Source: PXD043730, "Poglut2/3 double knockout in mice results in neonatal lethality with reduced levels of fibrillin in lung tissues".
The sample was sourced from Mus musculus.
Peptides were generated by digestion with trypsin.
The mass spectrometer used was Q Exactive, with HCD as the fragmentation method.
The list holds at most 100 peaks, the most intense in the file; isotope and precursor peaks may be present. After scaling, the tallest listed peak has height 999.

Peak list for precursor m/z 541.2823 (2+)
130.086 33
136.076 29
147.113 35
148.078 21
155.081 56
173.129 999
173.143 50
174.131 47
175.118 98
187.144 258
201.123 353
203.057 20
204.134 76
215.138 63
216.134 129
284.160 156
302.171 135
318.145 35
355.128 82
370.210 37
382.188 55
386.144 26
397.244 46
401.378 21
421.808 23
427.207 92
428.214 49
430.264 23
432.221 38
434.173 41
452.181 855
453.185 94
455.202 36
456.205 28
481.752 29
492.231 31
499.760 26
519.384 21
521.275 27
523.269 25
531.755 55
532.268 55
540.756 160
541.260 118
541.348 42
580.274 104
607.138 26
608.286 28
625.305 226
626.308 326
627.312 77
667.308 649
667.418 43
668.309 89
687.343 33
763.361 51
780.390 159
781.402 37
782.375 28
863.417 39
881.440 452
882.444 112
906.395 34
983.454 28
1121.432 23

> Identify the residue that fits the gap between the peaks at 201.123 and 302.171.
The gap equals 101.048 and corresponds to threonine (T), which has a residue mass of 101.048.

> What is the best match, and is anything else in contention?
TVTISKPC(triox)GK
Confidence: 90%
Close rivals: none

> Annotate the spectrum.
130.09 is y1-NH3, 147.11 is y1, 173.13 is a2, 174.13 is a2 iso1, 187.14 is TI-CO internal, 201.12 is b2, 204.13 is y2, 215.14 is TI internal, 216.13 is SK internal, 284.16 is b3-H2O, 302.17 is b3, 355.13 is y3, 382.19 is y7-NH3²⁺, 397.24 is b4-H2O, 430.26 is TISK internal, 432.22 is y8-H2O²⁺, 434.17 is y4-H2O, 452.18 is y4, 453.19 is y4 iso1, 481.75 is y9-H2O²⁺, 580.27 is y5, 667.31 is y6, 668.31 is y6 iso1, 763.36 is y7-NH3, 780.39 is y7, 881.44 is y8, 882.44 is y8 iso1

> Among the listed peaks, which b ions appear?
b2 and b3.

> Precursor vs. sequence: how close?
The error is +1.4 ppm, given a calculated m/z of 541.2815.